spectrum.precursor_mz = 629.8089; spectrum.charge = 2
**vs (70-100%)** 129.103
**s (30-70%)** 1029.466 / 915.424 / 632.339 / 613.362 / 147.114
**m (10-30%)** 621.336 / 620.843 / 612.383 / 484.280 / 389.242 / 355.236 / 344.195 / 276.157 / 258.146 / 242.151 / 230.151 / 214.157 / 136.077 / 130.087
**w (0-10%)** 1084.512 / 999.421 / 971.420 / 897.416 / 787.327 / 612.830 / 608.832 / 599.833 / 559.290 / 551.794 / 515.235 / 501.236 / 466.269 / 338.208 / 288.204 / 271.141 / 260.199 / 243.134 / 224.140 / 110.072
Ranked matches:
1. TKNPSGDGGYLK plus a sodium ion in place of a proton (+21.982 Da), site not determined (low)
Measured neutral mass: 1257.603 Da
Ion assignments: 129.103 = y1-H2O, 915.424 = y9, 147.114 = y1, 1029.466 = y10, 230.151 = b2, 130.087 = y1-NH3, 344.195 = b3, 136.077 = Y immonium, 999.421 = b10, 515.235 = y10(2+), 971.420 = a10, 260.199 = y2, 897.416 = y9-H2O

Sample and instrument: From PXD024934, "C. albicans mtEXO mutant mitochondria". Derived from Candida albicans. The digestion used trypsin. Acquisition: HCD on LTQ Orbitrap Elite.